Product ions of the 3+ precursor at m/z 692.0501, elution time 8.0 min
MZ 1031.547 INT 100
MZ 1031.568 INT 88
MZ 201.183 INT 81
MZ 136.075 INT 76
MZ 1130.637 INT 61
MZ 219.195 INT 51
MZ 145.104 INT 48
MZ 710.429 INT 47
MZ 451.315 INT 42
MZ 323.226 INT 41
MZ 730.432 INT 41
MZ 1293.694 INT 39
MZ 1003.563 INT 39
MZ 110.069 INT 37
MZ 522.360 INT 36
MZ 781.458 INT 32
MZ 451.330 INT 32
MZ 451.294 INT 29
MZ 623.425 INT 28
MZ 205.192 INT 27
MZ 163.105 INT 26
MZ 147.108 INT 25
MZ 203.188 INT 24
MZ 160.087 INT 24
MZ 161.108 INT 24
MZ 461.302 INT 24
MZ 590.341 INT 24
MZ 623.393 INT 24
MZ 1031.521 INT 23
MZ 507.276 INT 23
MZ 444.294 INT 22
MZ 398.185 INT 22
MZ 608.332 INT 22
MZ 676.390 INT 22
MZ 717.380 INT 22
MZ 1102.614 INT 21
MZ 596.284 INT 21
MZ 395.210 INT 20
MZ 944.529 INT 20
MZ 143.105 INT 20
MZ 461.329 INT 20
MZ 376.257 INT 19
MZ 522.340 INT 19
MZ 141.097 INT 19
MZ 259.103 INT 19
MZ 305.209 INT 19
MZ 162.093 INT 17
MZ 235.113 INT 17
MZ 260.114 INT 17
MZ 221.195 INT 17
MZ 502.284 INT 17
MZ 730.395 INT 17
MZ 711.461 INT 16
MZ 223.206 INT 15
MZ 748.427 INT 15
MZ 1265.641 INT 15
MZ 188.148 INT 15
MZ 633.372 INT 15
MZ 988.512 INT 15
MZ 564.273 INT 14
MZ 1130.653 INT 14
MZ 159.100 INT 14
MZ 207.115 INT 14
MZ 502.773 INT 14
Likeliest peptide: [+304.2054]-RPGDATEVYASTAK[+304.2054]
P(correct): 0.99
Alternatives: none
Molecular formula: C76[13C]14H148N24[15N]2O29
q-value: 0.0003
Observed mass: 2073.128 Da
Residues whose order the peaks leave open: P2-G3, D4-E7
Annotation: 136.075 (Y immonium), 305.209 (cleaved tag), 451.315 (y1), 461.302 (b1), 507.276 (b7-H2O^2), 522.360 (y2), 623.393 (y3), 710.429 (y4), 717.380 (b11-H2O^2), 730.395 (y11^2), 781.458 (y5), 944.529 (y6), 1031.547 (b7), 1293.694 (b9)

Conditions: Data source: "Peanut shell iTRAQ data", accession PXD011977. Organism of origin: Arachis hypogaea. Sample details: run type: fraction series; material: shell; extract: high-pH reversed-phase peptide fraction; itraq channels: mixed treatment conditions. Proteins were proteolysed with trypsin. Instrument used: TripleTOF 5600.